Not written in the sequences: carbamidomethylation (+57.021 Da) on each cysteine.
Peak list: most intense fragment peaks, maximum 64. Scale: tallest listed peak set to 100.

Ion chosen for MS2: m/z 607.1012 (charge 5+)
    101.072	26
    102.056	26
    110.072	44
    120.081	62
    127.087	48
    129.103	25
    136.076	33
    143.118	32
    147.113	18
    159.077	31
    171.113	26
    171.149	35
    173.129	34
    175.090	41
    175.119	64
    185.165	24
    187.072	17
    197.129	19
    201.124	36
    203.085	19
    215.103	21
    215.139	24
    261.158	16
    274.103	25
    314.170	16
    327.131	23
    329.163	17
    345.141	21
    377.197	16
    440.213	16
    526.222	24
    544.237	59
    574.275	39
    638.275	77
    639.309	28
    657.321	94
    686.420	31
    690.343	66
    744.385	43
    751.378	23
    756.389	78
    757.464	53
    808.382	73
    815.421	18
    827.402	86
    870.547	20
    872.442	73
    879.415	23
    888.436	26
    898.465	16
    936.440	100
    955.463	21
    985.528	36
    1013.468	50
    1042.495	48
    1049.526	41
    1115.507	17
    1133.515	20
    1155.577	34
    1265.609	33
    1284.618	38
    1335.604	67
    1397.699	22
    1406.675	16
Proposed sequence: AMEDATITHHLDVISLELSQHGELSER (confidence 0.90)
Modified residues: none
Molecular formula: C128H207N37O46S
Precursor error: -0.7 ppm
Bond coverage: 10 of 26
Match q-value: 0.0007
Protein match: Intraflagellar transport protein 80 (Tb10.61.1560, Q388A9)
Protein positions: 462-488
Neutral mass: 3030.470 Da
Stretches of unproven order: A1-M2, E3-D12, V13-S15, G22-E26
Labelled peaks: 175.119: y1, 690.343: y6, 827.402: y7, 955.463: y8, 1042.495: y9, 1155.577: y10, 1284.618: y11, 1397.699: y12, 203.085: b2, 1335.604: b12, 175.090: a2, 101.072: Imm-Q, 102.056: Imm-E, 110.072: Imm-H

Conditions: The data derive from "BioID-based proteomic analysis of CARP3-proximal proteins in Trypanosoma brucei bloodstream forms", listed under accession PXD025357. In terms of species, the sample is from Trypanosoma brucei. Experimental condition: material: cells; time: bloodstream form. Proteolysis was carried out with trypsin. Run on Q Exactive. Processing: isotope clusters collapsed and converted to charge 1; other peaks left as measured.